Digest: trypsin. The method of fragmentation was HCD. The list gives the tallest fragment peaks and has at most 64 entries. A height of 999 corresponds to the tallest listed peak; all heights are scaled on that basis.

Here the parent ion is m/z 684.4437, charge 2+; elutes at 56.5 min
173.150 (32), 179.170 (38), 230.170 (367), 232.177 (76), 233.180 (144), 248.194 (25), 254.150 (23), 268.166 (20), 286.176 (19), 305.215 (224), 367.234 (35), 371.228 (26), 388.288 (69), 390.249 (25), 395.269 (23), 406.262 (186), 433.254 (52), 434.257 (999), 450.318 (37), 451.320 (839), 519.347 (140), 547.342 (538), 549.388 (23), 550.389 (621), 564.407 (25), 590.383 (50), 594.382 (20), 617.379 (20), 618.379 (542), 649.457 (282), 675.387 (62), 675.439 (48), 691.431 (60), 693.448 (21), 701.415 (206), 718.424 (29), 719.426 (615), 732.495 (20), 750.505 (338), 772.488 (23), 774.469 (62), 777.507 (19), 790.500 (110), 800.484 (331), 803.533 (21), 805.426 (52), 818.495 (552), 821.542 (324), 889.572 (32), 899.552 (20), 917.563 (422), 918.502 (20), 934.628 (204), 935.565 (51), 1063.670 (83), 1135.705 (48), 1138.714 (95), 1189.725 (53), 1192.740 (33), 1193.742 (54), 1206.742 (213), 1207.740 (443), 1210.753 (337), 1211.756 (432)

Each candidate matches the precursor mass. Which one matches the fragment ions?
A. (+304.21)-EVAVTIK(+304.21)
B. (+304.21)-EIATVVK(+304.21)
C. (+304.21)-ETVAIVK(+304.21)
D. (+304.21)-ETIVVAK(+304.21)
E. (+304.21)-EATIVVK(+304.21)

Pick B, (+304.21)-EIATVVK(+304.21).

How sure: 0.99
Peak annotations: b1 (434.257); y1 (451.320); y2 (550.389); b4 (719.426); b5 (818.495); b3 (618.379); b2 (547.342); b6 (917.563); y4 (750.505); b5-H2O (800.484); y5 (821.542); y3 (649.457); intact tag (305.215); b4-H2O (701.415); y6 (934.628); a1 (406.262); a2 (519.347); a5 (790.500); a4 (691.431); a3 (590.383); p-H2O^2 (675.439); a6 (889.572); internal ATVV (371.228); y5-H2O (803.533); b6-H2O (899.552); y4-H2O (732.495); internal IAT-H2O (268.166); internal IAT (286.176)